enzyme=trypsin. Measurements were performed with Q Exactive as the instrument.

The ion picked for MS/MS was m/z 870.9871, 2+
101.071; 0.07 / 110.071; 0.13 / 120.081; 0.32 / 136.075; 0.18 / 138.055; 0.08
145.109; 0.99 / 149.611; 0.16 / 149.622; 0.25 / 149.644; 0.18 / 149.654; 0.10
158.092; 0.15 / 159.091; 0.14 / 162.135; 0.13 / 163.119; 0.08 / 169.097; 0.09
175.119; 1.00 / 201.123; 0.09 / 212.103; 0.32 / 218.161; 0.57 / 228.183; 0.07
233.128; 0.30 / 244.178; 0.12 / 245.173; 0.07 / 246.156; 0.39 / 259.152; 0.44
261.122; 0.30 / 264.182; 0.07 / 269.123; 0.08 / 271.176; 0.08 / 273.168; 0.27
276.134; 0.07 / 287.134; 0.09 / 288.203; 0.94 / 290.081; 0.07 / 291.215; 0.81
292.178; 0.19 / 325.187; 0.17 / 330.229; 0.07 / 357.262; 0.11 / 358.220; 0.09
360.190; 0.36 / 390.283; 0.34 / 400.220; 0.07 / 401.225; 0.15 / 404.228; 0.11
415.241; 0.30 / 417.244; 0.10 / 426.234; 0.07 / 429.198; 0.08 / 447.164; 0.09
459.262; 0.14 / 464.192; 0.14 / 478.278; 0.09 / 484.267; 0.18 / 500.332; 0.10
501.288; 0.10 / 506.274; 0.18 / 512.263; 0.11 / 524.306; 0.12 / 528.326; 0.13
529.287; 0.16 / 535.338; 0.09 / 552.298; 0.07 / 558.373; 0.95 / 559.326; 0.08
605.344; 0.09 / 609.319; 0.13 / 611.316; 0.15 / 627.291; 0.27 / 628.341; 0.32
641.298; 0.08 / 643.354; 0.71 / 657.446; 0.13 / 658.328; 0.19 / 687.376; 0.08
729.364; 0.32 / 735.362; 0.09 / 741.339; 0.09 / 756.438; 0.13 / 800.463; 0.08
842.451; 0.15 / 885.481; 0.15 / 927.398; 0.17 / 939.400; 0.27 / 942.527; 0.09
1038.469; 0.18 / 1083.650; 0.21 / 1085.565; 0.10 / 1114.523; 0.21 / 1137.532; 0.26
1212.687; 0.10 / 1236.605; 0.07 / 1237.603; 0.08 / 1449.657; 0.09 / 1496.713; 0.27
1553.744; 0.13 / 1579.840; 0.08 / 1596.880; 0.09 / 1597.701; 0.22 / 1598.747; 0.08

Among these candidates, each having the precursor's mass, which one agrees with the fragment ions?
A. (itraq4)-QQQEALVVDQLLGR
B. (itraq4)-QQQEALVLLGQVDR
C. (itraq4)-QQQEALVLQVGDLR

Option C, (itraq4)-QQQEALVLQVGDLR. Number of matched b and y ions: 10 for A, 11 for B and 13 for C.

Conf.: 99%
Fragment matches: y1+ +R = 175.12, y2+ +L = 288.20, y5+ +VGD = 559.33, y6+ +Q = 687.38, y7+ +L = 800.46, y10+ +ALV = 1083.65, y11+ +E = 1212.69, b1+ +(itraq4)-Q = 273.17, b2+ +Q = 401.23, b3+ +Q = 529.29, b4+ +E = 658.33, b5+ +A = 729.36, b6+ +L = 842.45, y1-NH3+ = 158.09, y2-NH3+ = 271.18, b3-NH3+ = 512.26, b4-NH3+ = 641.30, a1+ = 245.17, a3+ = 501.29, Q immonium = 101.07, cleaved tag = 145.11